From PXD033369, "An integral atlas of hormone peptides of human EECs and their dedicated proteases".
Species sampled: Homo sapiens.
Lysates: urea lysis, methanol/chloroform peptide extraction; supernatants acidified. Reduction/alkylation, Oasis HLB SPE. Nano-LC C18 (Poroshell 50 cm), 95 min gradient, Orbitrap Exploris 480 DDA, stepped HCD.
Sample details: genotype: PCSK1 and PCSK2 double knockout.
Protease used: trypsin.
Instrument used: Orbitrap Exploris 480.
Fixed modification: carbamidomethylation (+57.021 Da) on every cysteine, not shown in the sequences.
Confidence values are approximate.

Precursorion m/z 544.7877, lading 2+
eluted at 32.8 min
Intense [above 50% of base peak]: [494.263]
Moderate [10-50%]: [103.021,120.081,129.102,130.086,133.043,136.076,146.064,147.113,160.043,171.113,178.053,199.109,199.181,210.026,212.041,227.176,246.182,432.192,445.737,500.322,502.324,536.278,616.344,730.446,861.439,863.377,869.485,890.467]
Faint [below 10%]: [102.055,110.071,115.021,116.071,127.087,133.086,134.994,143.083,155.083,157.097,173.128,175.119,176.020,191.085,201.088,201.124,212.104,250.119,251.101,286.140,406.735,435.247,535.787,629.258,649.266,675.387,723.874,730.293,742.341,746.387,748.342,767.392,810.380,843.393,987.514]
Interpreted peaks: 147.113 (y1 +K); 246.182 (y2 +V); 890.467 (y7); 445.737 (y7^2); 987.514 (y8 +P); 494.263 (y8^2); 199.109 (b2 +TP); 843.393 (b7); 129.102 (y1-18); 130.086 (y1-17); 171.113 (a2); 535.787 (prec-18^2); 536.278 (prec-17^2); 629.258 (int. PCEEI); 742.341 (int. PCEEIL); 102.055 (imm. E); 133.043 (imm. C(cam))
Assignment: TPCEEILVK 99%
Error: +2.3 ppm; Cleavages seen: 4 of 8; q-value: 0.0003; Species: Homo sapiens; Residues the ladder does not order: C3-L7